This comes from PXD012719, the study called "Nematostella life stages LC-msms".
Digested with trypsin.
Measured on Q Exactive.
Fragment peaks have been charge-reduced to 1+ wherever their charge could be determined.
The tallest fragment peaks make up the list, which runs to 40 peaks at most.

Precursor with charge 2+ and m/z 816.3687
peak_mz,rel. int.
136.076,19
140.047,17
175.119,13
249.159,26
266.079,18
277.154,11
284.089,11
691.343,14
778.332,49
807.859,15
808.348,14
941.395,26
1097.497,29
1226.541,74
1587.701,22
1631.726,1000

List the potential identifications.
LYEERYPGC[Carbamidomethyl]MTGR, almost certain, 99%

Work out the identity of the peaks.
{"136.076": "Y immonium", "175.119": "y1", "249.159": "a2", "277.154": "b2", "691.343": "b5", "778.332": "y7", "807.859": "precursor-NH3++", "941.395": "y8", "1097.497": "y9", "1226.541": "y10", "1631.726": "precursor"}

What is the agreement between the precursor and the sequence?
Against the calculated m/z of 816.3689, the error is -0.2 ppm.